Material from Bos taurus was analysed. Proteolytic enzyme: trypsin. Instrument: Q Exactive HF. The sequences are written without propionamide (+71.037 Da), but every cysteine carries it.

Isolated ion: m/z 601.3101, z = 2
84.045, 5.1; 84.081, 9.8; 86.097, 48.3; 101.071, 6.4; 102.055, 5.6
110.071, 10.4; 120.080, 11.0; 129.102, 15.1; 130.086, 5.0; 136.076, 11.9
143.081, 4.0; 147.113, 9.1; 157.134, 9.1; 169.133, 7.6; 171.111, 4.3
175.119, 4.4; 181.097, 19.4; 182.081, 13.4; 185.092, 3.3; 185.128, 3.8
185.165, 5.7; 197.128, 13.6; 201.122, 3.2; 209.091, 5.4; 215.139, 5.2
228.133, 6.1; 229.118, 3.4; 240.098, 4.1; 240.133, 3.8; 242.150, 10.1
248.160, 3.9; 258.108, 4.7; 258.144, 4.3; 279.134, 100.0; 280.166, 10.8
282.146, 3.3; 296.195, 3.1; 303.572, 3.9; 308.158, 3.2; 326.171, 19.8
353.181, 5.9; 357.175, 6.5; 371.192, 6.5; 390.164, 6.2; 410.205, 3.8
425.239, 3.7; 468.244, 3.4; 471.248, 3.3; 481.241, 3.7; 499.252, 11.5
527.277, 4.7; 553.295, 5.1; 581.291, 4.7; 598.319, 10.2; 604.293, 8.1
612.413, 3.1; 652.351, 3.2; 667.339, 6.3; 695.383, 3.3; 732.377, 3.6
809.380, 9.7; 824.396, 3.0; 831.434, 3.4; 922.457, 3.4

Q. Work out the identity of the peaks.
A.
- y1, 182.08
- y2, 279.13
- y5, 604.29
- y7, 831.43
- b2, 143.08
- b3, 242.15
- b4, 371.19
- b5, 499.25
- b6, 598.32
- y3-H2O, 390.16
- b4-H2O, 353.18
- b5-H2O, 481.24
- b6-NH3, 581.29
- int VPV, 296.20
- int PVE-H2O, 308.16
- int PVE, 326.17
- int VEQ, 357.18
- int VPVE, 425.24
- Imm-E-H2O, 84.05
- Imm-Q, 101.07
- Imm-E, 102.06
- Imm-Y, 136.08

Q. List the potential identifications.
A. AAVEQVPVEPY - near certain, 99%

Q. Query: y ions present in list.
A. y1, y2, y5 and y7.

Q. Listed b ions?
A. b2, b3, b4, b5 and b6.

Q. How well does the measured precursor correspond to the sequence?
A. Theory gives m/z 601.3086; the error is then +2.5 ppm.